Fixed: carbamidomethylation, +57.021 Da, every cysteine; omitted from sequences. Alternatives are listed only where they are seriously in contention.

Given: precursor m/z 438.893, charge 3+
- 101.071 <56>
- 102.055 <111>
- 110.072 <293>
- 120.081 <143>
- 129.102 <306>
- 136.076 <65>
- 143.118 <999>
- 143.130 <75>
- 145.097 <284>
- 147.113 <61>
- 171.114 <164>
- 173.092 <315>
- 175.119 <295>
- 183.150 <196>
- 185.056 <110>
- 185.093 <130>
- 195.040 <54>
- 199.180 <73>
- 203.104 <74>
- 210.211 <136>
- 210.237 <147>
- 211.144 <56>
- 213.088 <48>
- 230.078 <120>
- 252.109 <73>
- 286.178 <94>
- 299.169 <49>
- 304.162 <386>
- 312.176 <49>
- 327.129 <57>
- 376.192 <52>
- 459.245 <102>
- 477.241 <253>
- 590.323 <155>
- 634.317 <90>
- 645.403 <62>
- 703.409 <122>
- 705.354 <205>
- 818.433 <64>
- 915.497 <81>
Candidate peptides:
#1 AVDNPLASKDER, probability 0.99
Molecular formula: C54H91N17O21
Backbone bonds with an ion: 7 of 11
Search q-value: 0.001
Protein match: Inosine-5'-monophosphate dehydrogenase (guaB, Q0KA41)
Measured neutral mass: 1313.657 Da
Residues the ladder does not order: A1-V2, D3-N4, S8-D10
Peaks accounted for: [(102.055, "imm E"), (143.118, "a2"), (171.114, "b2"), (175.119, "y1"), (304.162, "y2"), (327.129, "internal-DNP"), (634.317, "y5"), (705.354, "y6"), (818.433, "y7"), (915.497, "y8")]

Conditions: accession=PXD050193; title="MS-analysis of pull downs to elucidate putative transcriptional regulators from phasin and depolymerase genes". The sample analysed here came from Cupriavidus necator H16. Digestion protease: trypsin. Source instrument: Q Exactive HF. Processing: isotope clusters collapsed and converted to charge 1; other peaks left as measured.